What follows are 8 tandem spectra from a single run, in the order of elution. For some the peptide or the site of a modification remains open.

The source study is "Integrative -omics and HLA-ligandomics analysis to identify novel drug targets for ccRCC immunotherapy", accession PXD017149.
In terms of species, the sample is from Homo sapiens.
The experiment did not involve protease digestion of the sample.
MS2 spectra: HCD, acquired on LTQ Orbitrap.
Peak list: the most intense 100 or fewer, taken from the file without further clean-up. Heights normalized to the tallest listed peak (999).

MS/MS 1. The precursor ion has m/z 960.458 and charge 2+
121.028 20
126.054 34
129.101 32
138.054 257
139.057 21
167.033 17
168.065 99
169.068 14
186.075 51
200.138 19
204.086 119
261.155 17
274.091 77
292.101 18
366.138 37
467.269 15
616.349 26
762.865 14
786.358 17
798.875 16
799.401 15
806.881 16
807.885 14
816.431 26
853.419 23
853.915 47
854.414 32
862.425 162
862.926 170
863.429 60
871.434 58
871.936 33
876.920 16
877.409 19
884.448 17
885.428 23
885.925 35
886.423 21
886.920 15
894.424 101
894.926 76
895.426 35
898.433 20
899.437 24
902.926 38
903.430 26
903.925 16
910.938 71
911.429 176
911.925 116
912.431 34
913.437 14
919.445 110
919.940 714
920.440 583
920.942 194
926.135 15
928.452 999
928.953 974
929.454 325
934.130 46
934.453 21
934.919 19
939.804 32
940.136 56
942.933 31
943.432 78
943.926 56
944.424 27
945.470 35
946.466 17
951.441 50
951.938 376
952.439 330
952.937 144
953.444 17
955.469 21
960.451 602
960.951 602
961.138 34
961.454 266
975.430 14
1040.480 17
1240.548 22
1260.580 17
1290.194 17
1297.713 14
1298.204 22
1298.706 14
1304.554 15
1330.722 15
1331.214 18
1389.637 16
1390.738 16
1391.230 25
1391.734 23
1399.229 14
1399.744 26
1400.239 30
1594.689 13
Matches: {"QVM(ox)REWEEAERQAKN": "very high, 99%"}
PTMs: oxidation on M3
Formula: C79H126N26O28S
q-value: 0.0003
Matched peaks: a2 at 200.14, y2 at 261.16, b4-CH4SO at 467.27, y5 at 616.35, y7-NH3 at 799.40, y7 at 816.43, b14(2+) at 894.42, b14(2+) 13C at 894.93, b14(2+) 13C2 at 895.43, b7-CH4SO at 911.43, b7-CH4SO 13C at 912.43, b7-CH4SO 13C2 at 913.44, y8-NH3 at 928.45, y8-NH3 13C at 929.45, y8 at 945.47, y8 13C at 946.47, prec-H2O(2+) at 951.44, prec-NH3(2+) at 951.94, prec-NH3(2+) 13C at 952.44, prec-NH3(2+) 13C2 at 952.94, prec-NH3(2+) 13C3 at 953.44, prec(2+) at 960.45, prec(2+) 13C at 960.95, prec(2+) 13C2 at 961.45, b7 at 975.43, b8-CH4SO at 1040.48, b10-CH4SO at 1240.55, y10 at 1260.58, b10 at 1304.55, y11 at 1389.64

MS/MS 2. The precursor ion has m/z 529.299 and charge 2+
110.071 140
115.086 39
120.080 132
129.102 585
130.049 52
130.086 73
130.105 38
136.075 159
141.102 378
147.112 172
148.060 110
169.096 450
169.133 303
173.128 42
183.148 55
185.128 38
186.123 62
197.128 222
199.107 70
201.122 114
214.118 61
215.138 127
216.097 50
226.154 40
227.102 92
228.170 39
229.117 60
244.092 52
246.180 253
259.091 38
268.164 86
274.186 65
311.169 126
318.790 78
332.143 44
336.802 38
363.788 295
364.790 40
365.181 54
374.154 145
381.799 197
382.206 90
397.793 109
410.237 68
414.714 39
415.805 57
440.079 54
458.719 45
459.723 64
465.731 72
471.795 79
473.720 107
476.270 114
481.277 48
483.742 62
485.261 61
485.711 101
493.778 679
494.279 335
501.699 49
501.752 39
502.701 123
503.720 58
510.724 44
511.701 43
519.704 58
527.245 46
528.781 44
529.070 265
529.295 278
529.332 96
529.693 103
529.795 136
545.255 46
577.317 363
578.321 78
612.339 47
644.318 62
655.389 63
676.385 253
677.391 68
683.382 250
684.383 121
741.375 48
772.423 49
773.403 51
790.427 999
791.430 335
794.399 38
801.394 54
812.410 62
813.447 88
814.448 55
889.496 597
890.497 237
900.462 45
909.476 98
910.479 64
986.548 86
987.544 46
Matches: {"APVNVTTEVK": "very high, 99%"}
PTMs: none
Formula: C46H80N12O16
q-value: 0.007
Matched peaks: y1-H2O at 129.10, y1-NH3 at 130.09, y1-H2O 13C at 130.11, a2 at 141.10, y1 at 147.11, b2 at 169.10, internal PV-CO at 169.13, internal VT-CO at 173.13, internal VN-CO at 186.12, internal PV at 197.13, internal VT at 201.12, internal VN at 214.12, y2-H2O at 228.17, internal EV at 229.12, y2 at 246.18, b3 at 268.16, internal PVN at 311.17, internal TTE at 332.14, b4-NH3 at 365.18, b4 at 382.21, internal PVNV at 410.24, y4 at 476.27, b5 at 481.28, y9-NH3(2+) at 485.26, y9(2+) at 493.78, y9(2+) 13C at 494.28, prec(2+) at 529.30, prec(2+) 13C at 529.80, y5 at 577.32, y5 13C at 578.32, y6 at 676.39, y6 13C at 677.39, y7-H2O at 772.42, y7-NH3 at 773.40, y7 at 790.43, y7 13C at 791.43, b8-H2O at 794.40, b8 at 812.41, y8 at 889.50, y8 13C at 890.50, y9 at 986.55, y9 13C at 987.54

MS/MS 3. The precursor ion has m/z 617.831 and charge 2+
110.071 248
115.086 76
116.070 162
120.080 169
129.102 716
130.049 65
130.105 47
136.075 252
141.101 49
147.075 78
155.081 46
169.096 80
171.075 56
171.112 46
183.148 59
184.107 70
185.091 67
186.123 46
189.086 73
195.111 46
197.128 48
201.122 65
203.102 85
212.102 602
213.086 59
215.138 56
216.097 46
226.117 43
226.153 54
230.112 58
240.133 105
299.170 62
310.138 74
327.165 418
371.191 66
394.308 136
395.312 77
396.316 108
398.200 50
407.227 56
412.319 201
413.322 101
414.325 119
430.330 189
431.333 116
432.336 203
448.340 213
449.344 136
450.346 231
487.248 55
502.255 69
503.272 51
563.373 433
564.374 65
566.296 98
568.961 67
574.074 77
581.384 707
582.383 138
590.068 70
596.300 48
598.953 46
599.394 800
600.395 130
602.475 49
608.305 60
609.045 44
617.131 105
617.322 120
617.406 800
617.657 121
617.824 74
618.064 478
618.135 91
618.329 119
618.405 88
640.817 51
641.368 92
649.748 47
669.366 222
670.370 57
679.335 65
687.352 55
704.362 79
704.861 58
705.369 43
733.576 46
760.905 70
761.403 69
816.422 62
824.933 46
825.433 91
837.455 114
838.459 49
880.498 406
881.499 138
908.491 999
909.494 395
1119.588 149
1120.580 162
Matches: {"SPARASVPAAPNP": "high, 95%"}
PTMs: none
Formula: C53H87N17O17
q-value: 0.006
Matched peaks: y1 at 116.07, b2 at 185.09, y2-H2O at 212.10, y2-NH3 at 213.09, y2 at 230.11, internal PAA at 240.13, y3-NH3 at 310.14, y3 at 327.17, y4 at 398.20, b11(2+) at 503.27, y6 at 566.30, prec(2+) at 617.82, a7 at 641.37, b7 at 669.37, b7 13C at 670.37, b9 at 837.46, b9 13C at 838.46, a10 at 880.50, a10 13C at 881.50, b10 at 908.49, b10 13C at 909.49, b12 at 1119.59

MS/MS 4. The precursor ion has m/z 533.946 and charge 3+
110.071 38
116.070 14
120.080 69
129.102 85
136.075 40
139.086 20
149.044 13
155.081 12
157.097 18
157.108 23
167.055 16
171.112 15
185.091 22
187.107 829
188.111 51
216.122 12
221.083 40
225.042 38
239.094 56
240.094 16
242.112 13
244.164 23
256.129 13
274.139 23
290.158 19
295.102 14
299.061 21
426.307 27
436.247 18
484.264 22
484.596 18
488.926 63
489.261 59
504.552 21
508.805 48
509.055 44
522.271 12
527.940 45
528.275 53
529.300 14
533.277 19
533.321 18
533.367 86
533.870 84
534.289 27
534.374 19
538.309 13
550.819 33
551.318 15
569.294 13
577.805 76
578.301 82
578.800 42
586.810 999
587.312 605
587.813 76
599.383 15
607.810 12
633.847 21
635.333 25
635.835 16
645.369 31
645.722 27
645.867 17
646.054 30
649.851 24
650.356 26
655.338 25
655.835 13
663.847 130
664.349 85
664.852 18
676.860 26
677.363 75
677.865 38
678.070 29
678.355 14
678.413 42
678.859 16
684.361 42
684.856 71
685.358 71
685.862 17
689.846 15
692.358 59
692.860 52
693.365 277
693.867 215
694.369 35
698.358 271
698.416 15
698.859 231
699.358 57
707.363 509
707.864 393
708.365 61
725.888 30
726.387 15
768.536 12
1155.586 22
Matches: {"RPGQYIRSVDPGSPA": "high, 90%"}
PTMs: none
Formula: C69H110N22O22
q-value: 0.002
Matched peaks: immonium Y at 136.08, internal PG at 155.08, internal SP-CO at 157.10, internal SP at 185.09, y2 at 187.11, y2 13C at 188.11, internal PGS at 242.11, y3-H2O at 256.13, y3 at 274.14, b7(2+) at 436.25, prec-H2O(3+) at 527.94, prec-H2O(3+) 13C at 528.28, b9(2+) at 529.30, b10-H2O(2+) at 577.81, b10-NH3(2+) at 578.30, b10-NH3(2+) 13C at 578.80, b10(2+) at 586.81, b10(2+) 13C at 587.31, b10(2+) 13C2 at 587.81, b11(2+) at 635.33, b11(2+) 13C at 635.84, b12-NH3(2+) at 655.34, b12-NH3(2+) 13C at 655.84, b12(2+) at 663.85, b12(2+) 13C at 664.35, b12(2+) 13C2 at 664.85, b6-NH3 at 698.36, b6-NH3 13C at 699.36, b13(2+) at 707.36, b13(2+) 13C at 707.86, b13(2+) 13C2 at 708.37, b10-NH3 at 1155.59

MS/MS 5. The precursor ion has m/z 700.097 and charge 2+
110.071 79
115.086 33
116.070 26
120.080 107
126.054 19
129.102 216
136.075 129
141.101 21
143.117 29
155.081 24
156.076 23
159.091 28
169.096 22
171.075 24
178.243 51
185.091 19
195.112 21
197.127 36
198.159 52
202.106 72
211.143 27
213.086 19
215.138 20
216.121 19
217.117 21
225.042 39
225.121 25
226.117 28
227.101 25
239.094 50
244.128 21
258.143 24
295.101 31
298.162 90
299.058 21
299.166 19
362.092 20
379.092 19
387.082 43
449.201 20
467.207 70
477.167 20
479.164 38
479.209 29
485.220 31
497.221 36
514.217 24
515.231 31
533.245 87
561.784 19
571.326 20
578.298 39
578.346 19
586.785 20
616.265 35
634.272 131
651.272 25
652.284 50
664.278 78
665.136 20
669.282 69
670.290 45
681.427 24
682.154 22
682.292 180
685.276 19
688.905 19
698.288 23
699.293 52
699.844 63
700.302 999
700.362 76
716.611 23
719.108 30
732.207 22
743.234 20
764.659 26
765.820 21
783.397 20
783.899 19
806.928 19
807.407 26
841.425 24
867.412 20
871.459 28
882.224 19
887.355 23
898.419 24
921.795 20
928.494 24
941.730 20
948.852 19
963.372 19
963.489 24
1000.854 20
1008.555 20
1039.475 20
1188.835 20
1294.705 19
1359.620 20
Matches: unassigned

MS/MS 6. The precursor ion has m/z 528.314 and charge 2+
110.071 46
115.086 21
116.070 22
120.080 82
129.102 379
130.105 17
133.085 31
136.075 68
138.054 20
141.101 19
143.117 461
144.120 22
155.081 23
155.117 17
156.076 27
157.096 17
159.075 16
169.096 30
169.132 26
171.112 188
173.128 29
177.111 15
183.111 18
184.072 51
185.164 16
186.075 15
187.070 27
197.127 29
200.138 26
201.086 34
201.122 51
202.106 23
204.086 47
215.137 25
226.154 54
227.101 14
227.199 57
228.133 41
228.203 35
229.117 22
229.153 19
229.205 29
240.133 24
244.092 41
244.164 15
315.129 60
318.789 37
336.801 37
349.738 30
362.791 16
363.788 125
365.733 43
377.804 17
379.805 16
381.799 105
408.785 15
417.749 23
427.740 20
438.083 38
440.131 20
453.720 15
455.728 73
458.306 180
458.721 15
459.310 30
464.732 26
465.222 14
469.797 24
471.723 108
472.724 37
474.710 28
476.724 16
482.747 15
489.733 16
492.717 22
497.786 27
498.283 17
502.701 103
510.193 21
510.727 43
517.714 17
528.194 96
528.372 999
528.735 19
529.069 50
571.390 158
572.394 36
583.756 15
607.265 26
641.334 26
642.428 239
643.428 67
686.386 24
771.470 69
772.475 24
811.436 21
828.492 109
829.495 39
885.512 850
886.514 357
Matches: {"AVGGEALGRLL": "very high, 98%"}
PTMs: none
Formula: C46H82N14O14
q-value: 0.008
Matched peaks: internal VG-CO at 129.10, internal VG-CO 13C at 130.11, a2 at 143.12, a2 13C at 144.12, internal VG at 157.10, internal GE-CO at 159.08, b2 at 171.11, internal GE at 187.07, a3 at 200.14, internal EA at 201.09, b3 at 228.13, internal GGE at 244.09, internal GGEA at 315.13, y4 at 458.31, y4 13C at 459.31, y5 at 571.39, y5 13C at 572.39, y6 at 642.43, y6 13C at 643.43, y7 at 771.47, y7 13C at 772.48, b9 at 811.44, y8 at 828.49, y8 13C at 829.50, y9 at 885.51, y9 13C at 886.51

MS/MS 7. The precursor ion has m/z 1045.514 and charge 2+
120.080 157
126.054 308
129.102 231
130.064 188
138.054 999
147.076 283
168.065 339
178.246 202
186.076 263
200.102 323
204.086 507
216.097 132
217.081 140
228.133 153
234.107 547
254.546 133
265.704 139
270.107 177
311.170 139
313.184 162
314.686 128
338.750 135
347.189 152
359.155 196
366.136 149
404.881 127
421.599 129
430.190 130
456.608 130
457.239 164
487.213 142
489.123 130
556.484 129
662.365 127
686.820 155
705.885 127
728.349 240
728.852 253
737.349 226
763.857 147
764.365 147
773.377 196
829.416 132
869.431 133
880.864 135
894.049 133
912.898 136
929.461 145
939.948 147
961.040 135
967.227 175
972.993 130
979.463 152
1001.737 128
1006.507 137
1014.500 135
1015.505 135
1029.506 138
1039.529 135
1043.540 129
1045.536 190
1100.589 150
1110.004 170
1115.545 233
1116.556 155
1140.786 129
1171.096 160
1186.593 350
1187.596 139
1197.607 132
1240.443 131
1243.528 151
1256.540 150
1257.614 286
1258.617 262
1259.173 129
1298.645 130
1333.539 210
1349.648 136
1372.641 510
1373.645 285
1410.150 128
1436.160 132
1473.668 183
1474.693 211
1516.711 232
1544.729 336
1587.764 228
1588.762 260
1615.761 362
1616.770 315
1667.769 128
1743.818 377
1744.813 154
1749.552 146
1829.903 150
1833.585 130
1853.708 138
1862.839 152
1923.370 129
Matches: no reliable match

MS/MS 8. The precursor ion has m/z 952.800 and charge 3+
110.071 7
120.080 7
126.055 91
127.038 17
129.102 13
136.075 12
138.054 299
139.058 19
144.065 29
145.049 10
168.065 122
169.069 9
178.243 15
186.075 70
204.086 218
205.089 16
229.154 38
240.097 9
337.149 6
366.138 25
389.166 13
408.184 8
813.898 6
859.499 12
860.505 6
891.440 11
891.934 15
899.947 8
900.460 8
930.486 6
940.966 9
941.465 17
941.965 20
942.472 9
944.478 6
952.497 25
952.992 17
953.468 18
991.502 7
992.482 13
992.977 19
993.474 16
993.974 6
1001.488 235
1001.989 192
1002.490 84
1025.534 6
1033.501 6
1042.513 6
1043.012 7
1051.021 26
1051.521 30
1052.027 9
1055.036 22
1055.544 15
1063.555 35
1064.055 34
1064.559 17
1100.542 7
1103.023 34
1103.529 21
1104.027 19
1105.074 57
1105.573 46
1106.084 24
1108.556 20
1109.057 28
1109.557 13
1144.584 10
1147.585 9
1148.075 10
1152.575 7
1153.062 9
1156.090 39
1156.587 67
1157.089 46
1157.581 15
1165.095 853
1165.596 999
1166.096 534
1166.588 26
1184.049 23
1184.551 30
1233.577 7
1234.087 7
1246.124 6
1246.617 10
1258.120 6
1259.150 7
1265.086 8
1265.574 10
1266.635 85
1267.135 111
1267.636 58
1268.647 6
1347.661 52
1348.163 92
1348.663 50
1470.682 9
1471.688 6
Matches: none found